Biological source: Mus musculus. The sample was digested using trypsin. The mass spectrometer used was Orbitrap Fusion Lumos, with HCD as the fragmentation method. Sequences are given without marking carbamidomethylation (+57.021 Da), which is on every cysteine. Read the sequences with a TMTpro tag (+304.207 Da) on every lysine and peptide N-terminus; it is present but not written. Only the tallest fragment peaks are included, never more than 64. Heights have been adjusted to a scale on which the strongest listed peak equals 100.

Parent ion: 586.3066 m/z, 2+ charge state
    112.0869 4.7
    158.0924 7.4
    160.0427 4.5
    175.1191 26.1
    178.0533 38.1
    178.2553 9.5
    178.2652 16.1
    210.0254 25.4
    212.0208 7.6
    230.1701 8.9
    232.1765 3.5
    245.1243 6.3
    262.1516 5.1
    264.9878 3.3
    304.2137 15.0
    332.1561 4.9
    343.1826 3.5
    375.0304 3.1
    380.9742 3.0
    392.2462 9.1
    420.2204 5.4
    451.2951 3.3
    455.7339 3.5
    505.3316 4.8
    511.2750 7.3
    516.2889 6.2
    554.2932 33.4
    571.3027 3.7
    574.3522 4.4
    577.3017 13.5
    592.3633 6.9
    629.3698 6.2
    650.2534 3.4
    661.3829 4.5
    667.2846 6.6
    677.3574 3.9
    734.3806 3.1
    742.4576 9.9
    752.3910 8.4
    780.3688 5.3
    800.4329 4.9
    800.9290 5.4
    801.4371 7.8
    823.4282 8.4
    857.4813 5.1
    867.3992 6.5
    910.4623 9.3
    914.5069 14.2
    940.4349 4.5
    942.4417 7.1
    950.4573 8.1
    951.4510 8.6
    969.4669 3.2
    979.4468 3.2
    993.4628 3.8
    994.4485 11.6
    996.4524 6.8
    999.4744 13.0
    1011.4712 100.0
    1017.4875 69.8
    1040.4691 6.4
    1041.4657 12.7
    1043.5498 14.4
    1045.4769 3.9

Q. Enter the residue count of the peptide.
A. It has 8 residues.

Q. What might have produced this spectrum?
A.
1. SLSCASSR: confident, 99%

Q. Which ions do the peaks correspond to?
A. 175.1191 y_1, 577.3017 parent-H2O^2, 910.4623 b_6, 392.2462 b_1, 752.3910 b_4, 823.4282 b_5, 158.0924 y_1-NH3, 592.3633 b_3, 667.2846 y_6, 245.1243 y_2-NH3, 420.2204 y_4, 780.3688 y_7, 262.1516 y_2, 332.1561 y_3-NH3, 505.3316 b_2, 112.0869 R-NH3 immonium, 574.3522 b_3-H2O, 650.2534 y_6-NH3, 734.3806 b_4-H2O